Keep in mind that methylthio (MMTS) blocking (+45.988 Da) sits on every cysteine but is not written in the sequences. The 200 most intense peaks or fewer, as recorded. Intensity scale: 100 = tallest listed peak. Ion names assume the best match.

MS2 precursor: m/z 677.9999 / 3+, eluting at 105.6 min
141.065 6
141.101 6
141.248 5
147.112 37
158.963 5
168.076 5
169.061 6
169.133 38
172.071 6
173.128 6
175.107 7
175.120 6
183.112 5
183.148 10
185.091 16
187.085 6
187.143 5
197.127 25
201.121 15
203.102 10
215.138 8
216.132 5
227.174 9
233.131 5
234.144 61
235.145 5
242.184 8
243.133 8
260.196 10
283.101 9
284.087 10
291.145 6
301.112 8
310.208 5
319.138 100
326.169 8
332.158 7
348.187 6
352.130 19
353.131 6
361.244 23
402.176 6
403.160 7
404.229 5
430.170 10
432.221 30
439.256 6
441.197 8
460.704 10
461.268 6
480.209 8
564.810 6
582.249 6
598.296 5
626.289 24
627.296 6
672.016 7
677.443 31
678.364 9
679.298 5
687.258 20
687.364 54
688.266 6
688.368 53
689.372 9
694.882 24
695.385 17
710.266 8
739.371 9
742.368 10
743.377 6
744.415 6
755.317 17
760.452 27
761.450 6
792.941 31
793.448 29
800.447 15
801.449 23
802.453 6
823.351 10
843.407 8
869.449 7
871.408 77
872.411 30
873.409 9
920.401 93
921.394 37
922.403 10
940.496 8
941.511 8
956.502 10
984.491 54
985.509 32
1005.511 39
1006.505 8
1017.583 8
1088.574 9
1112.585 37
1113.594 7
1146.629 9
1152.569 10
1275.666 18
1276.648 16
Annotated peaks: y1 = 147.112 | y2 = 234.144 | y4 = 480.209 | y6 = 710.266 | y7 = 823.351 | y8 = 920.401 | y8²⁺ = 460.704 | b6 = 742.368 | b7 = 871.408 | b8 = 984.491 | b9 = 1112.585 | y2-H2O = 216.132 | a2 = 201.121 | a8 = 956.502 | int(PLD) = 326.169 | int(PLDD) = 441.197 | int(PLDDMD) = 687.258 | y2+i = 235.145 | int(PLDDMD)+i = 688.266 | b6+i = 743.377 | b7+i = 872.411 | b7+2i = 873.409 | b9+i = 1113.594
Proposed peptide: DLRVEEEIKPLDDMDSK
Confidence: confident, 99%
Elemental formula: C85H142N22O33S
Calculated mass: 2030.9830 Da
Mass error: -2.5 ppm
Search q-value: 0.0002
Organism: Saccharomyces cerevisiae
Probably co-isolated: QGDFPVIEEEKTQAVTLK, 3+, precursor 678.02. Ions: y2 = 260.196 | b3 = 301.112 | y3 = 361.244 | y7 = 760.452 | y9 = 1017.583 | y10 = 1146.629 | y11 = 1275.666

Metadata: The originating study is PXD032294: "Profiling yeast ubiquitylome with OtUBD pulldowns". The origin of the sample is Saccharomyces cerevisiae. The study tests an affinity resin built from a high-affinity ubiquitin-binding domain (OtUBD) for enriching ubiquitylated proteins from budding yeast lysates. One experiment compares OtUBD resin with a control resin under native and denaturing lysis. A second compares OtUBD-enriched ubiquitylomes of wild-type yeast with E3 ligase deletion strains (bre1Δ, pib1Δ) by label-free quantitation. Experimental condition: material: whole cell lysate, affinity pulldown eluate; medium: YPD; time: mid-exponential phase. Proteins were proteolysed with trypsin. Tandem mass spectra were obtained on Q Exactive.